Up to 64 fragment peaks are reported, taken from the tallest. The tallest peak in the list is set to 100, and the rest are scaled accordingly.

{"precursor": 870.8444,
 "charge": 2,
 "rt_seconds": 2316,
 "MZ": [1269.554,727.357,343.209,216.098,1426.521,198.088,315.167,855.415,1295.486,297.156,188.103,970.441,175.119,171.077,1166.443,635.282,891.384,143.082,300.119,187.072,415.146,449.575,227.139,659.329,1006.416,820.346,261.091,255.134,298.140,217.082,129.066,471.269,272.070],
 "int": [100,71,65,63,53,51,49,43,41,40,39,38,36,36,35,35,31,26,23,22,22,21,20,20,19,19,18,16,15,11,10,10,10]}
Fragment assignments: 175.119 (y_1), 343.209 (y_3), 820.346 (y_7), 891.384 (y_8), 1006.416 (y_9), 1166.443 (y_10), 1295.486 (y_11), 1426.521 (y_12), 216.098 (b_2), 315.167 (b_3), 198.088 (b_2-H2O), 297.156 (b_3-H2O), 298.140 (b_3-NH3), 188.103 (a_2), 187.072 (int. DA), 261.091 (int. ME)
Possible peptides:
1. NTVMEC[Carbamidomethyl]DAC[Carbamidomethyl]GMQ[Deamidated]PAR (likely)
Precursor neutral mass: 1739.674 Da

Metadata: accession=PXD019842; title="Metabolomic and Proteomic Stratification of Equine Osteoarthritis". The biological material was derived from Equus caballus. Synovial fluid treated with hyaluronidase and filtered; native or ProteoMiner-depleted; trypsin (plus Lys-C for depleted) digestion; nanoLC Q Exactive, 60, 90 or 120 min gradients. Digestion of the proteins employed trypsin. Spectra were acquired on Q Exactive.